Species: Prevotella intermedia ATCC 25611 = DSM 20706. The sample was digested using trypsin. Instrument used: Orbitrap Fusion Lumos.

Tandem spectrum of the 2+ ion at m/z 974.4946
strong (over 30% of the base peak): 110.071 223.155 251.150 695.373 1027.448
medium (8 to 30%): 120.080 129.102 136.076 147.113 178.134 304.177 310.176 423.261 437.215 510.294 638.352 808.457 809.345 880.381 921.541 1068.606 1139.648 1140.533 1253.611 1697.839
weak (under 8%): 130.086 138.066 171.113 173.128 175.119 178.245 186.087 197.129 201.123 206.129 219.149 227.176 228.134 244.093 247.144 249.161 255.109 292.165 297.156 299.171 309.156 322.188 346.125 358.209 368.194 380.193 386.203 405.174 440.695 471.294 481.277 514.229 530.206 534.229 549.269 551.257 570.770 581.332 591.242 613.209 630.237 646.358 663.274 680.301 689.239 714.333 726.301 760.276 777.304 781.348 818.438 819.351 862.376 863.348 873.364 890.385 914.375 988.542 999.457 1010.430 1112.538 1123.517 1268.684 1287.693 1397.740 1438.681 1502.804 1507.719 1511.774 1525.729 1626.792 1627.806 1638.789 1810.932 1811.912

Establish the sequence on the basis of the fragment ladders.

The precursor, m/z 974.4946 with charge state 2+, has neutral mass 1946.975 Da.

Reading from the C-terminal end, the y series starts at water plus a proton (19.018):
y1 147.113: +128.095 = K
y2 310.176: +163.063 = Y
y3 423.261: +113.085 = L/I
y4 510.294: +87.033 = S
y5 581.332: +71.038 = A
y6 638.352: +57.020 = G
y7 695.373: +57.021 = G
y8 808.457: +113.084 = L/I
y9 921.541: +113.084 = L/I
y10 1068.606: +147.065 = F
y11 1139.648: +71.042 = A
y12 1268.684: +129.036 = E
y13 1397.740: +129.056 = E
y14 1511.774: +114.034 = N
y15 1626.792: +115.018 = D
y16 1697.839: +71.047 = A
y17 1810.932: +113.093 = L/I
Intact peptide (MH+) less the final y ion: 137.05 = H

b series, read from the N-terminus, starting from a proton (1.007):
b2 251.150: +250.143 = a gap, perhaps H + L/I
b3 322.188: +71.038 = A
b4 437.215: +115.027 = D
b5 551.257: +114.042 = N
b6 680.301: +129.044 = E
b7 809.345: +129.044 = E
b8 880.381: +71.036 = A
b9 1027.448: +147.067 = F
b10 1140.533: +113.085 = L/I
b11 1253.611: +113.078 = L/I
b 1525.729: +272.118 = a gap (residues unknown)
Step from the final b ion to the whole peptide (MH+ - H2O): 404.24 = a gap (residues unknown)

Matched to HIADNEEAFIIGGASLYK, 1946.974 Da calc. Note that the steps do not separate L from I.

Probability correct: 99%
What each peak is:
110.071 imm. H
120.080 imm. F
129.102 y1-H2O
130.086 y1-NH3
136.076 imm. Y
147.113 y1
171.113 internal IG
173.128 internal SL-CO
186.087 internal GGA
201.123 internal SL
223.155 a2
227.176 internal II
228.134 internal IGG
244.093 internal NE
251.150 b2
292.165 y2-H2O
299.171 internal IGGA
304.177 b3-H2O
310.176 y2
322.188 b3
423.261 y3
437.215 b4
510.294 y4
514.229 b9²⁺
534.229 b5-NH3
551.257 b5
570.770 b10²⁺
581.332 y5
638.352 y6
663.274 b6-NH3
680.301 b6
695.373 y7
781.348 a7
808.457 y8
809.345 b7
862.376 b8-H2O
863.348 b8-NH3
880.381 b8
921.541 y9
999.457 a9
1010.430 b9-NH3
1027.448 b9
1068.606 y10
1112.538 a10
1123.517 b10-NH3
1139.648 y11
1140.533 b10
1253.611 b11
1268.684 y12
1397.740 y13
1507.719 b15-H2O
1511.774 y14
1525.729 b15
1626.792 y15
1627.806 y15 isotope
1697.839 y16
1810.932 y17